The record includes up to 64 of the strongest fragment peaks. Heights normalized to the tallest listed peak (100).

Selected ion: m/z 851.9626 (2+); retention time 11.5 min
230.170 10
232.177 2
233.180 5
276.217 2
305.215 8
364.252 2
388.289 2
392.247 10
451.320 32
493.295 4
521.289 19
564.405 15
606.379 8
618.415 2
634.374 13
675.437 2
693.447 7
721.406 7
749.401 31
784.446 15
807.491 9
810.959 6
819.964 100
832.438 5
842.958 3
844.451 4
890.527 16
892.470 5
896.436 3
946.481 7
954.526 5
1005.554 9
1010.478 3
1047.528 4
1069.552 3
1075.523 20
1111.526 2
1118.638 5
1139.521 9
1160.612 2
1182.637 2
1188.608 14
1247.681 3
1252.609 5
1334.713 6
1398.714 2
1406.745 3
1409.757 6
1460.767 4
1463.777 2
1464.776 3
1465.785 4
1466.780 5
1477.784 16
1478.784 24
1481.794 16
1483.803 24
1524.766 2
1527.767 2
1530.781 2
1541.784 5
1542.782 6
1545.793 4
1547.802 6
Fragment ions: 451.32 -> y1 | 564.41 -> y2 | 693.45 -> y3 | 807.49 -> y4 | 954.53 -> y5 | 1069.55 -> y6 | 1182.64 -> y7 | 392.25 -> b1 | 521.29 -> b2 | 634.37 -> b3 | 749.40 -> b4 | 896.44 -> b5 | 1010.48 -> b6 | 1139.52 -> b7 | 1252.61 -> b8 | 675.44 -> y3-H2O | 890.53 -> y5-CH4SO | 1005.55 -> y6-CH4SO | 1118.64 -> y7-CH4SO | 1247.68 -> y8-CH4SO | 832.44 -> b5-CH4SO | 946.48 -> b6-CH4SO | 1075.52 -> b7-CH4SO | 1188.61 -> b8-CH4SO | 364.25 -> a1 | 493.30 -> a2 | 606.38 -> a3 | 721.41 -> a4 | 1111.53 -> a7 | 819.96 -> p-CH4SO^2 | 842.96 -> p-H2O^2 | 305.22 -> whole tag
Leading candidate: [TMTpro]-SEIDM[Oxidation]NEIK[TMTpro]
Posterior probability: 99%
Next best: n/a
Mods: a TMTpro tag on the N-terminus, oxidation on M5 and a TMTpro tag on K9; Bonds covered: 8 of 8; From protein: Annexin A1 (Anxa1, P10107); Species: Mus musculus; Neutral mass: 1701.911 Da

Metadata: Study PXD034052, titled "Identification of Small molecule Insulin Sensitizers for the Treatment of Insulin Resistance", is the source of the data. The sample analysed here came from Mus musculus. The digesting enzyme was trypsin. The instrument in this experiment was Orbitrap Eclipse; ions were fragmented by HCD.